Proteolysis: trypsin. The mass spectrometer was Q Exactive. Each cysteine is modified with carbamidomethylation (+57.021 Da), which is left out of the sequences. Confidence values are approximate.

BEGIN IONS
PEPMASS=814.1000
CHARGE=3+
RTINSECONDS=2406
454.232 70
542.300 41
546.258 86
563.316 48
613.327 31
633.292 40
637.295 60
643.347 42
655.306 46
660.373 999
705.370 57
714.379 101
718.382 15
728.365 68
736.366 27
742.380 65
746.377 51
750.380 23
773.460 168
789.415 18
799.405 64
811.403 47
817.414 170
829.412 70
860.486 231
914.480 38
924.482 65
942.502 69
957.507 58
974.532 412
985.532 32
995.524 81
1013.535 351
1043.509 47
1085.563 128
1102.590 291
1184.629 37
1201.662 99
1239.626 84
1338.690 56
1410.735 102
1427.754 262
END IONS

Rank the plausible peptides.
PVPFTAESLAPEVQNSIPSSLTR, very strong

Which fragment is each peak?
454.232 is PEVQ internal | 542.300 is b5 | 546.258 is PFTAE internal | 563.316 is y5 | 633.292 is PFTAES internal | 643.347 is y6-NH3 | 655.306 is PEVQNS internal | 660.373 is y6 | 705.370 is y13-H2O++ | 714.379 is y13++ | 742.380 is b7 | 773.460 is y7 | 811.403 is b8-H2O | 829.412 is b8 | 860.486 is y8 | 914.480 is y17++ | 924.482 is b9-H2O | 942.502 is b9 | 957.507 is y9-NH3 | 974.532 is y9 | 995.524 is b10-H2O | 1013.535 is b10 | 1085.563 is y10-NH3 | 1102.590 is y10 | 1184.629 is y11-NH3 | 1201.662 is y11 | 1239.626 is b12 | 1338.690 is b13 | 1410.735 is y13-NH3 | 1427.754 is y13

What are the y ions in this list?
y5, y6, y7, y8, y9, y10, y11, y13 and y17.

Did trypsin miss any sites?
No, none.